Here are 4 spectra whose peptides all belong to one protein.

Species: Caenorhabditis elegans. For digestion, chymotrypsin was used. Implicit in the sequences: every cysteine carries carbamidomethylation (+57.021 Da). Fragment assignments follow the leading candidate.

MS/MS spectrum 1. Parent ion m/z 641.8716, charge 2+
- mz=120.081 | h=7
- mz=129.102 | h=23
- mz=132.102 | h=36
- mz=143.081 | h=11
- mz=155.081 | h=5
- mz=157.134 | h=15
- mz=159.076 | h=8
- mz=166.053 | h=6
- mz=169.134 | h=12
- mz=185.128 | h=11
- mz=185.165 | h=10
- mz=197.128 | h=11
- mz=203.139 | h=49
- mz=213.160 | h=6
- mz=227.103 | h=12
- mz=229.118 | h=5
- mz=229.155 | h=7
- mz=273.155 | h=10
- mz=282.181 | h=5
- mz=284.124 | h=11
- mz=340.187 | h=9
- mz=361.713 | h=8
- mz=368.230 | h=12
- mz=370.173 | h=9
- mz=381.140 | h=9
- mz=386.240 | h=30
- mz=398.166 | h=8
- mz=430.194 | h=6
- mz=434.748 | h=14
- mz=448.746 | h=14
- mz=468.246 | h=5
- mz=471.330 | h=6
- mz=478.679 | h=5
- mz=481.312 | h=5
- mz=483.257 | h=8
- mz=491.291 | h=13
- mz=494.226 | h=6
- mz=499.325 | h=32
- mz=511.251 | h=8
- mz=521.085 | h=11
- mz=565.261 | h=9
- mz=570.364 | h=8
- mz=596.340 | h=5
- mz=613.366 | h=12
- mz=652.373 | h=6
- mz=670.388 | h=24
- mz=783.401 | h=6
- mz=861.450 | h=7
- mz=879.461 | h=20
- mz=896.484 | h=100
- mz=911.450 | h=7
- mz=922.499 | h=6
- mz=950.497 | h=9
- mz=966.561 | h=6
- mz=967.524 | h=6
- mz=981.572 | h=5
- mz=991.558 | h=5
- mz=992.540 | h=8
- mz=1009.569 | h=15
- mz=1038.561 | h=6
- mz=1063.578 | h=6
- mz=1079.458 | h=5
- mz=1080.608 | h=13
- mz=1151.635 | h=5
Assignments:
- y1 +L, 132.102
- y2 +A, 203.139
- b3 +SGK, 273.155
- b4 +L, 386.240
- b5 +I, 499.325
- b6 +N, 613.366
- b7 +G, 670.388
- b9 +PE, 896.484
- b9++, 448.746
- b10 +L, 1009.569
- b11 +A, 1080.608
- b12 +A, 1151.635
- y2-H2O, 185.128
- b4-H2O, 368.230
- b5-H2O, 481.312
- b6-NH3, 596.340
- b7-H2O, 652.373
- b9-NH3, 879.461
- b10-H2O, 991.558
- b10-NH3, 992.540
- b11-NH3, 1063.578
- a5, 471.330
- a10, 981.572
- internal AA, 143.081
- internal GP, 155.081
- internal PE, 227.103
- internal GPE, 284.124
- internal PEL, 340.187
- internal NGPE, 398.166
Top hit: SGKLINGPELAAL - 99%

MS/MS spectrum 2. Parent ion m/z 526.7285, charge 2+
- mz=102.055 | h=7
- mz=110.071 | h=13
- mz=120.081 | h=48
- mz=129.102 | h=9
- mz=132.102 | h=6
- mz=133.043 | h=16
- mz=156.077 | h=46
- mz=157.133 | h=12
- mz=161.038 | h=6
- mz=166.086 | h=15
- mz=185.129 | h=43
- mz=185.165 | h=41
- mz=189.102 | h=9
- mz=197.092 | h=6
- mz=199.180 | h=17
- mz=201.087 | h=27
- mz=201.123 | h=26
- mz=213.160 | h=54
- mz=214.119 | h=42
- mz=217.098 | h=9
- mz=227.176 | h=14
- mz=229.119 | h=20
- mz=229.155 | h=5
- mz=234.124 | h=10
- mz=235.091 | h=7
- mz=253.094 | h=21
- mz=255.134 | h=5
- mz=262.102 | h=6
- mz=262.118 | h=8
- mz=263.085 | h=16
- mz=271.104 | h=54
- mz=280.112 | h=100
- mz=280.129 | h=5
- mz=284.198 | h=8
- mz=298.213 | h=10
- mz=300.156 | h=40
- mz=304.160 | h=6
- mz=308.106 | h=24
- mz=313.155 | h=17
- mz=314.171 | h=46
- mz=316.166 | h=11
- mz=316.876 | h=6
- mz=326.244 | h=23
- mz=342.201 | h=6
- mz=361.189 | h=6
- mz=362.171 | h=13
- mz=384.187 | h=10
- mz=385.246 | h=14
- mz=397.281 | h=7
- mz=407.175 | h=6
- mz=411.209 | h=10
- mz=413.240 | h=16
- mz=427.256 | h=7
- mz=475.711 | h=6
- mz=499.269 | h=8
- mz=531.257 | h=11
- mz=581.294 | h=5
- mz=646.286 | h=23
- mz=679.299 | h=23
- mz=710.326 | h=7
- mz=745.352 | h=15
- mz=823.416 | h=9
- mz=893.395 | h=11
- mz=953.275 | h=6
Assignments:
- y1 +H, 156.077
- y2 +D, 271.104
- y3 +I, 384.187
- y4 +F, 531.257
- y5 +D, 646.286
- y6 +V, 745.352
- b2 +CF, 308.106
- b3 +V, 407.175
- y2-H2O, 253.094
- a1, 133.043
- a2, 280.112
- internal FVD, 362.171
- immonium H, 110.071
- immonium F, 120.081
Top hit: CFVDFIDH - 99%

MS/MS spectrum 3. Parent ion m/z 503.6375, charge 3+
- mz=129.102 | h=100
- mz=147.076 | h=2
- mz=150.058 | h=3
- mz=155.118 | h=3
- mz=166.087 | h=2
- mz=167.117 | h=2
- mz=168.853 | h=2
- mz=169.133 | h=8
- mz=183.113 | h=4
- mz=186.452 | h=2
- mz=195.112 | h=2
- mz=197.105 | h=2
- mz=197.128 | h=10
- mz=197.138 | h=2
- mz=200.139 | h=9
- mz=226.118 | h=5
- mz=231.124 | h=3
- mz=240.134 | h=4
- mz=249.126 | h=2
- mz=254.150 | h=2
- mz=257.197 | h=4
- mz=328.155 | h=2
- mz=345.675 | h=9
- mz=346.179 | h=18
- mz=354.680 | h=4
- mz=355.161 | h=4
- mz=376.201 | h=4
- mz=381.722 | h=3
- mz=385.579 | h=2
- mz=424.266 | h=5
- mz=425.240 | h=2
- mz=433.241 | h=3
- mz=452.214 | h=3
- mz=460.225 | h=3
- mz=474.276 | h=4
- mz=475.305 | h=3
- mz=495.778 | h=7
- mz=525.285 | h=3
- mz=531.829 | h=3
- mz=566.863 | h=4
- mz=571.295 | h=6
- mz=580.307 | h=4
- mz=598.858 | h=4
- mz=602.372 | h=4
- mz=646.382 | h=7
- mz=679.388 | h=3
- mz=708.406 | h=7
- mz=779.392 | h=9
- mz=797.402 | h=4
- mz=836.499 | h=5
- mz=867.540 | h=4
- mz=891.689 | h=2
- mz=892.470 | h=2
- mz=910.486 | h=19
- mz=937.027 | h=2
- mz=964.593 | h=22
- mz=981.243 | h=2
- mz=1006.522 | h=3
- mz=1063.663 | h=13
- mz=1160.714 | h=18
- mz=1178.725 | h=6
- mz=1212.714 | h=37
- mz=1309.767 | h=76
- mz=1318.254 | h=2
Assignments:
- y1 +M, 150.058
- y2 +V, 249.126
- y3 +P, 346.179
- y4 +K, 474.276
- y5 +K, 602.372
- y10, 1212.714
- y11 +P, 1309.767
- b2 +AK, 200.139
- y11-H2O++, 646.382
- b2-NH3, 183.113
- internal PQE, 355.161
- internal PPQE, 452.214
- internal PPQEK, 580.307
- internal PPQEKK, 708.406
Top hit: AKPPQEKKKKPVM - 99%

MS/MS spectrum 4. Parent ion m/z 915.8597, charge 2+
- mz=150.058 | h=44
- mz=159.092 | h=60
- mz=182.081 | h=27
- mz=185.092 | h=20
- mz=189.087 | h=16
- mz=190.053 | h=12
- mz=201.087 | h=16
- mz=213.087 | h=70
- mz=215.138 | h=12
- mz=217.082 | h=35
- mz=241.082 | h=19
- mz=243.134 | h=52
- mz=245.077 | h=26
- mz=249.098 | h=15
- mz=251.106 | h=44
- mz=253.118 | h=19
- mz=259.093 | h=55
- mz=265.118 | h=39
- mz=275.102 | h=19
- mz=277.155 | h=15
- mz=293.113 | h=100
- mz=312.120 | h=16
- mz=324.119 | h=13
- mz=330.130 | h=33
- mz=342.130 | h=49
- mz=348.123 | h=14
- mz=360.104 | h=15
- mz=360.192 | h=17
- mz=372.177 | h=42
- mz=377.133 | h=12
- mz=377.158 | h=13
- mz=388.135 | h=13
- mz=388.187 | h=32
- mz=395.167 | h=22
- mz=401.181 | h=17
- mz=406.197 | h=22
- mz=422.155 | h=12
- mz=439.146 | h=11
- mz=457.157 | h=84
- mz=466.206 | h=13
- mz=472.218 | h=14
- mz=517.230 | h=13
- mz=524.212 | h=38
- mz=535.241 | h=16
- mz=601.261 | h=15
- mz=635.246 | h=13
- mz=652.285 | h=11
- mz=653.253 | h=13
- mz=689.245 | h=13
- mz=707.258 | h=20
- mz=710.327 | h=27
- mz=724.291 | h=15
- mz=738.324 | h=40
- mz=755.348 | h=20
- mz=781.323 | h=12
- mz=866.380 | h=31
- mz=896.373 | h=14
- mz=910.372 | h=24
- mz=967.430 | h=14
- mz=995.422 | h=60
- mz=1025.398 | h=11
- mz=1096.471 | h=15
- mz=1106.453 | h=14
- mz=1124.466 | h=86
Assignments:
- y1 +M, 150.058
- y2 +T, 251.106
- y6, 707.258
- b3 +VDW, 401.181
- b4 +A, 472.218
- b5 +E, 601.261
- b6 +H, 738.324
- b7 +Q, 866.380
- b8 +E, 995.422
- b9 +E, 1124.466
- y3-H2O, 348.123
- y6-H2O, 689.245
- b9-H2O, 1106.453
- b12-H2O++, 724.291
- a6, 710.327
- a8, 967.430
- a9, 1096.471
- internal EPD-H2O, 324.119
- internal EPD, 342.130
- internal DED, 360.104
- internal EHQ-H2O, 377.158
- internal EHQ, 395.167
- internal PDED, 457.157
- internal AEHQ, 466.206
- internal EHQE, 524.212
- immonium W, 159.092
Top hit: VDWAEHQEEPDEDTM - 99%

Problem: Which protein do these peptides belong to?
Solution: RRM domain-containing protein (hrpr-1, Q9NLD1).

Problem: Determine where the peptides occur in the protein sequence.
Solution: SGKLINGPELAAL (149-161), CFVDFIDH (328-335), VDWAEHQEEPDEDTM (359-373), AKPPQEKKKKPVM (445-457).

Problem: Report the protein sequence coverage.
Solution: Residue count: 49 covered of 611 total (8%).